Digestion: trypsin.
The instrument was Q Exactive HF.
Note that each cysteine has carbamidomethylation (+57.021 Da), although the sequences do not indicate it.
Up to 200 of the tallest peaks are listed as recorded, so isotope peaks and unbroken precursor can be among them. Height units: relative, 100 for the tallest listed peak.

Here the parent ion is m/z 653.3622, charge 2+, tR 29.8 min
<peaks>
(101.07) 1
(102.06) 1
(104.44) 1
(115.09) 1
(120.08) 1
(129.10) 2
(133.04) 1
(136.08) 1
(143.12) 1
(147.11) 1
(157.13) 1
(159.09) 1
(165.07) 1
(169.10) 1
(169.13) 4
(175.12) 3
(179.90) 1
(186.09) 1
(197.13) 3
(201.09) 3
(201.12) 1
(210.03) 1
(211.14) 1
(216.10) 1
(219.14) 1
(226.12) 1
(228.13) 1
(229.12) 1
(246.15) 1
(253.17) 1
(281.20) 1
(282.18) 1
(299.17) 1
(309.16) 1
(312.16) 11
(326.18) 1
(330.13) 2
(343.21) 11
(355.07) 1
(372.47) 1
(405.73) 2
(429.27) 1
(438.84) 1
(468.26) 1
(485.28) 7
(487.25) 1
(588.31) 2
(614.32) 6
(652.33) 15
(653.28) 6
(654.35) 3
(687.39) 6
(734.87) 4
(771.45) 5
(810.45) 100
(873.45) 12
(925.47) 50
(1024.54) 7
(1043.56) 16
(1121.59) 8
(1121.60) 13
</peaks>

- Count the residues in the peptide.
  The peptide is 13 residues long.

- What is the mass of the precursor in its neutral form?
  Take the m/z, subtract 1.00728, multiply what remains by 2, and you get 1304.710 Da.

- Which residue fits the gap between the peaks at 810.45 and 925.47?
  The separation is 115.02, consistent with aspartate (D) at residue mass 115.03.

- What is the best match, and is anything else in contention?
  ALPVDPVEGGPVR
Probability: 0.99

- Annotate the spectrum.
  810.45 = y8+; 925.47 = y9+; 1121.60 = y11+; 312.16 = int(PVD); 1024.54 = y10+; 485.28 = y5+; 614.32 = y6+; 169.13 = int(PV-CO); 175.12 = y1+; 197.13 = int(PV); 405.73 = y8++; 468.26 = y5-NH3+; 157.13 = a2+; 201.12 = int(VE-CO); 282.18 = b3+; 211.14 = int(LP); 229.12 = int(VE); 102.06 = imm(E)
Probably mixed in: AEEAAQGSGLGLWTKDPAR/3 at m/z 653.00, with 201.09 = b2+; 246.15 = y2+; 330.13 = b3+; 343.21 = y3+; 873.45 = y7+; 1043.56 = y9+